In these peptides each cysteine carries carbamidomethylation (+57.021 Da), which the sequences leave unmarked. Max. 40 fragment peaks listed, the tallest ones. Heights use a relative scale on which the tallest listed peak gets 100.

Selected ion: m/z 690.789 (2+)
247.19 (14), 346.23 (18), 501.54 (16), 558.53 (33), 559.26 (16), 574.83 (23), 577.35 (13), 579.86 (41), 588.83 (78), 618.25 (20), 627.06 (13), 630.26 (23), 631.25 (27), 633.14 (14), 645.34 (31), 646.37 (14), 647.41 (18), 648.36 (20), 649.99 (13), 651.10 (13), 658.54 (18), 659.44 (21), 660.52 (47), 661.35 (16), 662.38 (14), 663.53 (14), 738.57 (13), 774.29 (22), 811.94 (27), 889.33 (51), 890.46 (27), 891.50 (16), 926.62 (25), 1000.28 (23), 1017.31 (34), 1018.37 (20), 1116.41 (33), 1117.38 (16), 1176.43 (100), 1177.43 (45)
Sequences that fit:
  YTVQDESHSEW (prob. 99%)
Modifications: none
Elemental formula: C60H81N15O23
Monoisotopic mass: 1379.5630 Da
Matched intensity: 54%
From protein: Small ribosomal subunit protein RACK1 (RACK1, P63244)
Location: 140-150
Termini: one end was not made by the enzyme
Annotation: 247.19 is b2-18; 346.23 is b3-18; 558.53 is y9^2; 588.83 is b10^2; 645.34 is y5; 646.37 is y5+i; 774.29 is y6; 889.33 is y7; 890.46 is y7+i; 1000.28 is y8-17; 1017.31 is y8; 1018.37 is y8+i; 1116.41 is y9; 1117.38 is y9+i; 1176.43 is b10; 1177.43 is b10+i

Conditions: Sample: Homo sapiens. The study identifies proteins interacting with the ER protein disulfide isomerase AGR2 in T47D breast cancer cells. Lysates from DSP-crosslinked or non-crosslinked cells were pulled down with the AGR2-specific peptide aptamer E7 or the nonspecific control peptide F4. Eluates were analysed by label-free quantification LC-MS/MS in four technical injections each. The proteins were cleaved with trypsin. MS2 spectra: CID, acquired on LTQ Orbitrap Velos. The fragment scans are low resolution (about ±0.5 m/z).